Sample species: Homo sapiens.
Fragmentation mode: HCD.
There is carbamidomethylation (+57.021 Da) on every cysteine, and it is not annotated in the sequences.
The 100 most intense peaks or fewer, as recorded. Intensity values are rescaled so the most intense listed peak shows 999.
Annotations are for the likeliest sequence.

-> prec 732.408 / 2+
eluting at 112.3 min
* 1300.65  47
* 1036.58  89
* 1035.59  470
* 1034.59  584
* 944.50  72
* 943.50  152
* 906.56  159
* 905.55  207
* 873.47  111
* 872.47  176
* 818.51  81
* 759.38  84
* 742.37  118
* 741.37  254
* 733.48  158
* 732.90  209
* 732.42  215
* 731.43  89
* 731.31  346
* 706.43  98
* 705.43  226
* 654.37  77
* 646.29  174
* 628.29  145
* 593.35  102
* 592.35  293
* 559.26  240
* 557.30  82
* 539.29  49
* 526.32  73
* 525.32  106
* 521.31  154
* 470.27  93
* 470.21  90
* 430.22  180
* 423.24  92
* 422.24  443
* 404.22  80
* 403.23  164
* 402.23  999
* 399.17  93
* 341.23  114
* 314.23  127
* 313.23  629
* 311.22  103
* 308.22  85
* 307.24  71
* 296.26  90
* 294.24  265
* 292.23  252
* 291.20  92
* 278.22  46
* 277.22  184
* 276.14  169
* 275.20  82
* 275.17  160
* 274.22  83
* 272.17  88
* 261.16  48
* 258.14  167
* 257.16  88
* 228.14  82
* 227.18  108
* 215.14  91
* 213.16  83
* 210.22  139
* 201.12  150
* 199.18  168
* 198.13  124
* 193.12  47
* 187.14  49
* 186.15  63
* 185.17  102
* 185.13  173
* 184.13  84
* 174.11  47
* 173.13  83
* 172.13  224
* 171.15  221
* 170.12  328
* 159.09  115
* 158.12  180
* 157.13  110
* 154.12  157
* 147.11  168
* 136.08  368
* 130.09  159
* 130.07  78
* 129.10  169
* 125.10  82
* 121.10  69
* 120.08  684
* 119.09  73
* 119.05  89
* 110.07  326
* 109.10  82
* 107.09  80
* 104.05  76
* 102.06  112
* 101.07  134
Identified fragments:
* 101.07 = imm(Q)
* 102.06 = imm(E)
* 120.08 = imm(F)
* 129.10 = y1-H2O
* 130.09 = y1-NH3
* 147.11 = y1
* 157.13 = int. IA-CO
* 173.13 = int. SL-CO
* 185.13 = int. IA
* 199.18 = int. LI-CO
* 201.12 = int. SL
* 227.18 = int. LI
* 257.16 = y2-H2O
* 258.14 = y2-NH3
* 275.17 = y2
* 276.14 = int. FQ
* 402.23 = a3
* 403.23 = a3 iso1
* 422.24 = y3
* 423.24 = y3 iso1
* 430.22 = b3
* 521.31 = y4
* 559.26 = b4
* 592.35 = y5
* 593.35 = y5 iso1
* 628.29 = b5-H2O
* 705.43 = y6
* 706.43 = y6 iso1
* 741.37 = b6-H2O
* 742.37 = b6-H2O iso1
* 759.38 = b6
* 818.51 = y7
* 872.47 = b7
* 873.47 = b7 iso1
* 905.55 = y8
* 906.56 = y8 iso1
* 943.50 = b8
* 944.50 = b8 iso1
* 1034.59 = y9
* 1035.59 = y9 iso1
Peptide matches:
* RCIESLIAVFQK (confidence 99%)
Mods: only the fixed ones; Formula: C65H110N18O18S; Theoretical neutral mass: 1462.7966 Da; Backbone bonds with an ion: 9 of 11; Protein's organism: Homo sapiens